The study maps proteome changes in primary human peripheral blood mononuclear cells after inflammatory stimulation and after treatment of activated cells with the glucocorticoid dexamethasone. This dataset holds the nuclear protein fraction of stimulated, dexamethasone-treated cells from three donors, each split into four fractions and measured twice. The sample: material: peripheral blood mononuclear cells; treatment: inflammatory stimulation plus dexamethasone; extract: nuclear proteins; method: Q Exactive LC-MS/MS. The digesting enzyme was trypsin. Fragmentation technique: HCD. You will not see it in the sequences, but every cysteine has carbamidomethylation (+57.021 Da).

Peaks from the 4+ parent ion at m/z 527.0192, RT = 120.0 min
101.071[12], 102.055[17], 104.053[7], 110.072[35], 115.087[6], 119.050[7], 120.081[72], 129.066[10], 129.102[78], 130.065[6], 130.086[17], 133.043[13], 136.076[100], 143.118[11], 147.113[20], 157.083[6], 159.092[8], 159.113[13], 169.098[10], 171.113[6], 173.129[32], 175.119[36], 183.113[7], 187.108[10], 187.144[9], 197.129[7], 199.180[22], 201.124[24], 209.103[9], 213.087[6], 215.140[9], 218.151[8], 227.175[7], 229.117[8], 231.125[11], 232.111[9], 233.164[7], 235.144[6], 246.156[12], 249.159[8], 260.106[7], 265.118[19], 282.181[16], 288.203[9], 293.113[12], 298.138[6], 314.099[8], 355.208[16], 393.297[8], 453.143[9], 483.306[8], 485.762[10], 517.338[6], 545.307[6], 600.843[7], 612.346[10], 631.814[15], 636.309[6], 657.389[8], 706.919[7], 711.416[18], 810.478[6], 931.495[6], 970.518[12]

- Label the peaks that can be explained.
  y1 147.113
y2 218.151
y3 355.208
y4 483.306
y5 612.346
y6 711.416
y7 810.478
y8 970.518
y8(2+) 485.762
y10(2+) 631.814
b2 187.108
y1-H2O 129.102
y1-NH3 130.086
y2-NH3 201.124
b2-H2O 169.098
b3-H2O 282.181
a2 159.113
internal YEC 453.143
E immonium 102.055
H immonium 110.072
C(cam) immonium 133.043
Y immonium 136.076

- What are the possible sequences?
  VSLLDDTVYECVVEKHAK [99%]